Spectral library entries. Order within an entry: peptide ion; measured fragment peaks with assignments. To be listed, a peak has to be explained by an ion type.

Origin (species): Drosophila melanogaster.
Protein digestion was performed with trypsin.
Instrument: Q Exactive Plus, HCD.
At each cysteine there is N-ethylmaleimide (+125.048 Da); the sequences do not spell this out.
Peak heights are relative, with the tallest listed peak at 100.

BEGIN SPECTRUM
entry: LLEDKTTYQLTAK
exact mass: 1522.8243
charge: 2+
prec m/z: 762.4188
# Ion m/z,INTENSITY [%],annotation
129.102,76.2,y1-18
130.087,9.8,y1-17
136.076,9.4,imm(Y)
147.113,37.7,y1
199.181,95.3,a2
200.140,10.3,y2-18
218.150,40.7,y2
227.176,68.7,b2
244.129,14.9,internal-DK
319.198,36.8,y3
355.161,9.3,internal-EDK-18
356.218,15.2,b3
373.172,16.4,internal-EDK
432.282,19.0,y4
471.244,22.6,b4
527.301,20.2,y9^2+
560.340,18.3,y5
584.813,19.4,y10^2+
599.341,11.0,b5
640.331,37.5,y11-18^2+
649.336,56.5,y11^2+
700.391,11.2,b6
705.878,67.8,y12^2+
723.404,20.0,y6
753.415,45.8,prec-18^2+
824.454,35.0,y7
925.499,100.0,y8
1053.596,27.3,y9
1092.551,12.2,b9
1168.620,41.7,y10
1297.658,38.6,y11
1306.695,10.0,b11
END SPECTRUM
Certainty: 99%

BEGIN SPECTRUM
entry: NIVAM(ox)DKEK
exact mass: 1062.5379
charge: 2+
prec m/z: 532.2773
# Ion m/z,INTENSITY [%],annotation
84.081,7.9,imm(K-17)
86.097,15.2,imm(L/I)
88.040,4.7,imm(D)
129.103,16.6,y1-18
130.086,6.9,y1-17
147.113,12.5,y1
200.140,100.0,a2
228.135,41.7,b2
327.203,10.3,b3
418.713,14.2,y7^2+
475.256,4.8,y8^2+
500.277,8.6,prec-64^2+
523.761,5.7,prec-17^2+
666.314,4.5,y5
673.353,7.5,y6-64
719.337,3.9,y6-18
737.351,19.3,y6
772.417,17.4,y7-64
818.404,3.2,y7-18
836.418,50.0,y7
END SPECTRUM
Certainty: 99%

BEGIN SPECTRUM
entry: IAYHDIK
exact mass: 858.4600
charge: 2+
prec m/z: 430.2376
# Ion m/z,INTENSITY [%],annotation
84.081,22.1,imm(K-17)
86.097,100.0,imm(L/I)
110.072,6.9,imm(H)
129.102,36.0,y1-18
130.087,7.7,y1-17
136.076,10.7,imm(Y)
147.113,19.4,y1
157.134,14.5,a2
185.128,11.2,b2
260.197,16.5,y2
373.695,5.3,y6^2+
416.155,6.0,internal-YHD
512.284,4.9,y4
600.278,10.4,b5
675.346,11.1,y5
746.383,10.9,y6
END SPECTRUM
Certainty: 99%

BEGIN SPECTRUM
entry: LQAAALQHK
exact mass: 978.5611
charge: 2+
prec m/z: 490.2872
# Ion m/z,INTENSITY [%],annotation
84.045,7.8,imm(Q-17)
84.081,23.2,imm(K-17)
86.097,100.0,imm(L/I)
101.071,6.9,imm(Q)
110.072,12.0,imm(H)
129.102,39.2,y1-18
130.086,10.2,y1-17
147.113,18.3,y1
225.124,21.0,b2-17
242.150,48.4,b2
266.161,5.7,y2-18
284.172,17.5,y2
313.187,9.5,b3
327.202,5.3,internal-AAAL
425.233,22.5,y8-17^2+
525.314,5.1,y4
596.352,8.0,y5
667.389,20.1,y6
738.426,73.6,y7
849.457,5.6,y8-17
END SPECTRUM
Certainty: 99%

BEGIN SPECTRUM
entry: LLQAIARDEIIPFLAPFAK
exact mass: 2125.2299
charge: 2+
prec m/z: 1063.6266
# Ion m/z,INTENSITY [%],annotation
147.113,4.4,y1
200.139,3.0,y2-18
217.134,10.0,internal-PF-28
218.150,15.1,y2
245.128,16.7,internal-PF
316.166,15.8,internal-APF
358.212,11.2,internal-IPF
365.218,4.1,y3
387.203,3.3,internal-APFA
426.271,3.4,b4
429.249,9.6,internal-PFLA
444.260,4.7,y4-18
462.271,100.0,y4
533.308,26.0,y5
562.327,3.8,b10^2+
618.870,3.1,b11^2+
646.392,7.8,y6
667.397,3.3,b12^2+
740.929,4.1,b13^2+
766.494,2.2,b7
881.520,3.6,b8
890.513,37.0,y8
1003.598,4.1,y9
1010.561,7.4,b9
1123.646,13.0,b10
1208.736,10.3,a11
1236.731,65.4,b11
1245.725,2.3,y11
1480.853,9.1,b13
1565.943,5.1,a14
1593.940,18.5,b14
1636.978,14.2,a15
1664.974,66.3,b15
1909.088,3.1,b17
1980.144,2.3,b18
END SPECTRUM
Certainty: 99%

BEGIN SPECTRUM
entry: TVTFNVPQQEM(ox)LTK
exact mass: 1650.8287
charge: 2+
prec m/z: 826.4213
# Ion m/z,INTENSITY [%],annotation
120.081,4.6,imm(F)
129.102,5.3,y1-18
147.113,5.2,y1
173.129,19.4,a2
201.124,16.3,b2
221.129,6.3,internal-TF-28
249.124,7.6,internal-TF
262.119,6.0,internal-FN
284.161,9.3,b3-18
302.171,10.0,b3
363.166,18.0,internal-TFN
431.229,5.4,b4-18
462.235,11.0,internal-VTFN
495.751,6.9,y8^2+
508.281,3.0,y4
545.272,8.4,b5-18
546.258,5.0,b5-17
563.283,6.9,b5
637.322,3.2,y5
644.341,10.0,b6-18
645.324,3.5,b6-17
662.351,9.5,b6
765.379,2.7,y6
926.495,29.0,y8-64
972.481,3.9,y8-18
990.493,100.0,y8
1089.562,11.1,y9
1139.605,4.4,y10-64
1203.604,12.8,y10
1350.676,5.4,y11
1451.720,4.7,y12
END SPECTRUM
Certainty: 99%